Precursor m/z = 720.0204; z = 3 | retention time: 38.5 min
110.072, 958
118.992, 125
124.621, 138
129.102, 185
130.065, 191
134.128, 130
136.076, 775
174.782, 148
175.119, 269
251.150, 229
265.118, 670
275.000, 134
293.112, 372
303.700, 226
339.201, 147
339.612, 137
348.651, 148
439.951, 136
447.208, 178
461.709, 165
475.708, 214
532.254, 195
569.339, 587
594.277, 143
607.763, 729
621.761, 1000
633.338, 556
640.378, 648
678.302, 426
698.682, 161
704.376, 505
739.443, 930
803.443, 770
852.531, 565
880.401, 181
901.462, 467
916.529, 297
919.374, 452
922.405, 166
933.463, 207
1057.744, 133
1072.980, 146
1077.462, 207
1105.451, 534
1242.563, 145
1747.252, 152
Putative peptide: YEPERDEWHLVAPM[Oxidation]LTR
Reliability: 0.99
Modified residues: oxidation on M14
Molecular formula: C96H144N26O29S
Calculated monoisotopic mass: 2157.0313 Da
Matched intensity: 73%
Protein match: Kelch-like ECH-associated protein 1 (KEAP1, Q14145)
Location: 443-459
Organism: Homo sapiens
Observed mass: 2157.039 Da
Residues whose order the peaks leave open: Y1-E2, P3-E7, P13-T16
Peaks accounted for: 110.072 imm(H) | 136.076 imm(Y) | 175.119 y1 | 251.150 internal HL | 265.118 a2 | 293.112 b2 | 569.339 y5-CH4SO | 621.761 b9(2+) | 633.338 y5 | 640.378 y6-CH4SO | 678.302 b10(2+) | 698.682 precursor-CH4SO(3+) | 704.376 y6 | 739.443 y7-CH4SO | 803.443 y7 | 852.531 y8-CH4SO | 901.462 y15-CH4SO(2+) | 916.529 y8 | 919.374 b7 | 933.463 y15(2+) | 1077.462 a8 | 1105.451 b8

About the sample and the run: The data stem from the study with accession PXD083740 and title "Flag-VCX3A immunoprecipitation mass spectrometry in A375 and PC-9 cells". The sample originates from Homo sapiens. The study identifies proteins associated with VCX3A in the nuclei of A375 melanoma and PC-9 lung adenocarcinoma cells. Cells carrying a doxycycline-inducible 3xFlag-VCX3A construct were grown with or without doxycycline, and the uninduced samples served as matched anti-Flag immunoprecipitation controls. The sample: material: nuclear extract; genotype: doxycycline-inducible 3xFlag-VCX3A; extract: anti-Flag immunoprecipitate. Protein cleavage by trypsin. The measurements used Q Exactive HF as the mass spectrometer and HCD for fragmentation.